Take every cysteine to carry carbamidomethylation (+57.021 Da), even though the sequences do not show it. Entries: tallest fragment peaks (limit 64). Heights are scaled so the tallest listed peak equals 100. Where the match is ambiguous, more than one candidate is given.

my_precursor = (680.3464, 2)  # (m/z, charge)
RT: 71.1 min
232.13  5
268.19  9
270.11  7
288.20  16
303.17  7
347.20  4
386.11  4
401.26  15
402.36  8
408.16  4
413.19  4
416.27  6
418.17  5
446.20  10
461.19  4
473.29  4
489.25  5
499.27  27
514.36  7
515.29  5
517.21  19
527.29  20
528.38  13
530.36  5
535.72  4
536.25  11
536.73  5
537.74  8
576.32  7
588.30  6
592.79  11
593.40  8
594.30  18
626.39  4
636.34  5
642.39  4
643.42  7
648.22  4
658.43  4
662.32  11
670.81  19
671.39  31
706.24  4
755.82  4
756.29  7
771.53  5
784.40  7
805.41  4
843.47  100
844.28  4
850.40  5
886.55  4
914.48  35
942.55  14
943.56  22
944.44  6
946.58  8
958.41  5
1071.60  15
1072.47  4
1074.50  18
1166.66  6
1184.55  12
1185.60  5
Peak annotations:
347.20: y3
461.19: y4
576.32: y5
843.47: y8
914.48: y9
1074.50: y10
537.74: y10^2+
594.30: y11^2+
446.20: b4
517.21: b5
784.40: b8
268.19: b3-H2O
499.27: b5-H2O
418.17: a4
489.25: a5
844.28: y8 iso1
Call: ATLCAPGLDNSLK
Estimated confidence: very high
PTMs: only the fixed ones
Error: -6.0 ppm
Intensity explained: 42%
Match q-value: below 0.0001
Taxon: Prymnesium parvum

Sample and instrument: Sample from Prymnesium parvum. Recorded for this sample: strain: 12B1; material: lyophilized cell pellet; extract: tryptic peptides (urea/SDS lysate). The digesting enzyme was trypsin. The instrument was Orbitrap Fusion, and the fragmentation method was CID. Low-resolution MS/MS; allow 0.5 m/z on fragment masses.